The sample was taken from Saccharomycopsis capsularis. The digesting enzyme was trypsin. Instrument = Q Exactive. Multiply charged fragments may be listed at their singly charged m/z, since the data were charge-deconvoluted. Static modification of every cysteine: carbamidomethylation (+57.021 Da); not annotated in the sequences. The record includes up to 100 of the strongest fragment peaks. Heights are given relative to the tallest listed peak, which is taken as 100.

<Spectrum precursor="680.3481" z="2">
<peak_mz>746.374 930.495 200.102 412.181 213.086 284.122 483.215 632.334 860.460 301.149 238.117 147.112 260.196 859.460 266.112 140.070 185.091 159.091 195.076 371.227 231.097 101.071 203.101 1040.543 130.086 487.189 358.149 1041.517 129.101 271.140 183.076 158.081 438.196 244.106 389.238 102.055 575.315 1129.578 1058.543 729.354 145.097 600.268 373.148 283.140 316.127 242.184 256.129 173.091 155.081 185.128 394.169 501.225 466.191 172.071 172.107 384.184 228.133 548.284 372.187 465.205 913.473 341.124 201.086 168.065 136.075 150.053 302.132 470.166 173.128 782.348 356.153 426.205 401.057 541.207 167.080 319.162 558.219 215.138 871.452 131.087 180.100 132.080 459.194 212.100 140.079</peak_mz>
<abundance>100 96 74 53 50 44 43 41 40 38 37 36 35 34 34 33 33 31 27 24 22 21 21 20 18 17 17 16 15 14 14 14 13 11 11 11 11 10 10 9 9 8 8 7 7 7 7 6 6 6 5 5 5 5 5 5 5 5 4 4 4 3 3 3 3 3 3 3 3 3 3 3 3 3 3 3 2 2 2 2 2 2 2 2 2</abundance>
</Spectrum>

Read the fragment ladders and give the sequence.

The precursor ion at m/z 680.3481 carries charge 2+, so its neutral mass is 1358.682 Da.

With water plus a proton (19.018) as the starting point, the y ladder from the C-terminus reads:
y1 147.112: +128.094 = K
y2 260.196: +113.084 = L/I
y3 389.238: +129.042 = E
y4 575.315: +186.077 = W
y5 632.334: +57.019 = G
y6 746.374: +114.040 = N
y7 859.460: +113.086 = L/I
y8 930.495: +71.035 = A
y9 1058.543: +128.048 = Q
y10 1129.578: +71.035 = A
Interval from the last y ion to the full peptide (MH+): 230.11 = a gap that fits M + V (order open)

The b series goes from the N-terminus, and its starting value is a proton (1.007):
b2 231.097: +230.090 = a gap that fits E + T, or M + V (order open)
b3 302.132: +71.035 = A
b5 501.225: +199.093 = a gap that fits A + Q (order open)

What the steps support is {230.090}AQALNGWELK; they leave the rest open. Read L as L or I.

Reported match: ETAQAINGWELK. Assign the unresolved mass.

230.090: ET, 230.090 by calculation
Total: 1358.683 Da calculated, 1358.682 Da from the precursor.

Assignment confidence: very high
Matched peaks: 147.112 = y1, 260.196 = y2, 389.238 = y3, 575.315 = y4, 632.334 = y5, 746.374 = y6, 859.460 = y7, 930.495 = y8, 1058.543 = y9, 1129.578 = y10, 231.097 = b2, 302.132 = b3, 501.225 = b5, 129.101 = y1-H2O, 130.086 = y1-NH3, 242.184 = y2-H2O, 371.227 = y3-H2O, 729.354 = y6-NH3, 913.473 = y8-NH3, 1040.543 = y9-H2O, 1041.517 = y9-NH3, 213.086 = b2-H2O, 284.122 = b3-H2O, 412.181 = b4-H2O, 483.215 = b5-H2O, 102.055 = a1, 203.101 = a2, 145.097 = internal TA-CO, 155.081 = internal TA-H2O, 172.071 = internal NG, 172.107 = internal AQ-CO, 173.091 = internal TA, 185.128 = internal AI, 200.102 = internal AQ, 228.133 = internal IN, 244.106 = internal GW, 271.140 = internal AQA, 283.140 = internal TAQ-H2O, 301.149 = internal TAQ, 316.127 = internal WE, 358.149 = internal NGW, 372.187 = internal TAQA, 373.148 = internal GWE, 487.189 = internal NGWE, 101.071 = Q immonium, 159.091 = W immonium